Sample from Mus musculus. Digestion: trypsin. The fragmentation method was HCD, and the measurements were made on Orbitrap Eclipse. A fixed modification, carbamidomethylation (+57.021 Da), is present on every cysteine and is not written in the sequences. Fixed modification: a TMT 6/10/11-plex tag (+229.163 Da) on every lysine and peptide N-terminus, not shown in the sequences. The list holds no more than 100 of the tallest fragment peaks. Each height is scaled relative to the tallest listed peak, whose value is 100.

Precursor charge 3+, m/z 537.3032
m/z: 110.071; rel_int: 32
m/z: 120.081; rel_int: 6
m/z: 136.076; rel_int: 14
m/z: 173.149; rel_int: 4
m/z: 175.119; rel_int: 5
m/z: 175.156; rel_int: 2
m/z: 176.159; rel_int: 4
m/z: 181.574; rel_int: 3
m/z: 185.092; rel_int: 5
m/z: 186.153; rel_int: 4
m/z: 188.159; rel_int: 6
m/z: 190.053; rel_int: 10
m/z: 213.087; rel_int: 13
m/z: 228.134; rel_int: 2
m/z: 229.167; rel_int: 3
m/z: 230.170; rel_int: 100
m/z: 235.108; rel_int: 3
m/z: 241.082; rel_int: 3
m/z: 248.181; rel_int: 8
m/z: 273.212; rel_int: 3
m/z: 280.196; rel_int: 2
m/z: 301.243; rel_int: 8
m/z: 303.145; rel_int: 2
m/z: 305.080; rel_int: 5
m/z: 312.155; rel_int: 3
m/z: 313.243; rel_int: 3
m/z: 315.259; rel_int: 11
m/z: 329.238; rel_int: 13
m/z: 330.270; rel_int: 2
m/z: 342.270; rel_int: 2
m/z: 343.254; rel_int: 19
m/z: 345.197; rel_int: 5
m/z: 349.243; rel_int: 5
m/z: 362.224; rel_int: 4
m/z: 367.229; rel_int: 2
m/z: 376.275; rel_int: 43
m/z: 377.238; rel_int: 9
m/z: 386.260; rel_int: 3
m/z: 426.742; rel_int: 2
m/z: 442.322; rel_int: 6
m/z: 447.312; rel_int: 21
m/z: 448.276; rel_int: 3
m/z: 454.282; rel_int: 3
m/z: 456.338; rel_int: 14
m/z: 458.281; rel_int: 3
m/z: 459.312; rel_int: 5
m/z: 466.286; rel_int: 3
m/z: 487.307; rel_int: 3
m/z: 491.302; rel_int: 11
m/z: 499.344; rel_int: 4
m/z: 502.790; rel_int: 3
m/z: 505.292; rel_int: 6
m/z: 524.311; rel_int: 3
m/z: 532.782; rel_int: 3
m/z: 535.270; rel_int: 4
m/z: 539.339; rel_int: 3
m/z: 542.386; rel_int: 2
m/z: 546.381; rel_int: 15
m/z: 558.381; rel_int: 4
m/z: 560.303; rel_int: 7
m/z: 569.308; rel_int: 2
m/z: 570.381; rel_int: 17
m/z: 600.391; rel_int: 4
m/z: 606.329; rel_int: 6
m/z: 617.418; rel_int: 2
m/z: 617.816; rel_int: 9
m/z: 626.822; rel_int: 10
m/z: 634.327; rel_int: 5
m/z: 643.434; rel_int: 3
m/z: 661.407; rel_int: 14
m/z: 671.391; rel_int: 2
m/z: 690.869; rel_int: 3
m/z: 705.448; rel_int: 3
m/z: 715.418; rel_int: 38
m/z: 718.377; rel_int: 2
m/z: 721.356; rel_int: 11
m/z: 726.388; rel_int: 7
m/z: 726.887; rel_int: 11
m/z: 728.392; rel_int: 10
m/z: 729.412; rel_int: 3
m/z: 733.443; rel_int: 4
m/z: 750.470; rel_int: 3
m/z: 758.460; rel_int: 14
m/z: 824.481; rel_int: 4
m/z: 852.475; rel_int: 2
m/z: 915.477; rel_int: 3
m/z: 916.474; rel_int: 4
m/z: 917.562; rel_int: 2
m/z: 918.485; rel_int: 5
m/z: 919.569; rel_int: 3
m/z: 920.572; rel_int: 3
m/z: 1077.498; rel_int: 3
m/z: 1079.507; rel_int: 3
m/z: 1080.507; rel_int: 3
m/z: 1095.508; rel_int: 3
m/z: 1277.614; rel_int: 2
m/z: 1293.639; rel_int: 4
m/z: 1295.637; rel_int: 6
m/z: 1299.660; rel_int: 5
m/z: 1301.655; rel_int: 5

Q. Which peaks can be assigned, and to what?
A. 376.275 y1 +K | 491.302 y2 +D | 606.329 y3 +D | 721.356 y4 +D | 634.327 y8++ | 343.254 b1 +I | 456.338 b2 +I | 570.381 b3 +N | 733.443 b4 +Y | 502.790 b6++ +RD | 560.303 b7++ +D | 617.816 b8++ +D | 315.259 a1 | 542.386 a3 | 705.448 a4 | 136.076 immonium Y | 230.170 tag ion

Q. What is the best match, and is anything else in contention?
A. IINYRDDDK (99%)

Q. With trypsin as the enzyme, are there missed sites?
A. Cleavage was missed after R5, for a total of 1.

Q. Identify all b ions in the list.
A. b1, b2, b3, b4, b6, b7 and b8.